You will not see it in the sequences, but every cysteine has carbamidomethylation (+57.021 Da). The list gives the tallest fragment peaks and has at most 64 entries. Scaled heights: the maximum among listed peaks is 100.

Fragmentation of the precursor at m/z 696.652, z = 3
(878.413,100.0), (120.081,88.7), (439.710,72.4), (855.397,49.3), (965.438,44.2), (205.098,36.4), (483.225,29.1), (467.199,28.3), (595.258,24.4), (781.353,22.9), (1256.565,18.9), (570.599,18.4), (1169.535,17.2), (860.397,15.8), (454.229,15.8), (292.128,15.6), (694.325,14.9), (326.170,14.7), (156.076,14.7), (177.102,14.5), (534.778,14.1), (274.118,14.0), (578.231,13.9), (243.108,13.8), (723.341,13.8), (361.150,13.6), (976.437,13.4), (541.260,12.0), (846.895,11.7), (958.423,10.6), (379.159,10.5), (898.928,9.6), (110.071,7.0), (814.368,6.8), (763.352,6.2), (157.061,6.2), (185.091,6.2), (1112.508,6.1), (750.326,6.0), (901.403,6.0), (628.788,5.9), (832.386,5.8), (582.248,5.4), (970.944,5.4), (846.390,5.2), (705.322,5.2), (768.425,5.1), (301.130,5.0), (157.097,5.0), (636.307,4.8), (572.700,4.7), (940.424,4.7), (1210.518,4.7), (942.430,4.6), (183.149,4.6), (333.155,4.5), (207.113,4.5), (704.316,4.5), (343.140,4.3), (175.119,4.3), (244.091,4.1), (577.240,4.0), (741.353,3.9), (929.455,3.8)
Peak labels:
  156.076 y1
  243.108 y2
  467.199 y4
  595.258 y5
  694.325 y6
  781.353 y7
  878.413 y8
  439.710 y8++
  965.438 y9
  483.225 y9++
  1112.508 y10
  1169.535 y11
  1256.565 y12
  628.788 y12++
  750.326 y14++
  855.397 y16++
  898.928 y17++
  942.430 y18++
  970.944 y19++
  205.098 b2
  292.128 b3
  379.159 b4
  704.316 b7
  832.386 b8
  976.437 b10
  1210.518 b12
  577.240 y5-H2O
  578.231 y5-NH3
  763.352 y7-H2O
  860.397 y8-H2O
  846.390 y16-H2O++
  846.895 y16-NH3++
  274.118 b3-H2O
  361.150 b4-H2O
  814.368 b8-H2O
  901.403 b9-H2O
  958.423 b10-H2O
  177.102 a2
  157.097 int SP-CO
  185.091 int SP
  244.091 int DQ
  326.170 int PLD
  454.229 int PLDQ
  541.260 int PLDQS
  636.307 int PSVQSH
  110.071 imm(H)
  120.081 imm(F)
Top candidate: FGSSPLDQSGFSPSVQSHSH (99%)
Elemental formula: C90H130N26O32; Calculated monoisotopic mass: 2086.9344 Da; Order not shown by the fragments: P5-L6, S17-H18

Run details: The biological material was derived from Homo sapiens. The fragments were produced by HCD.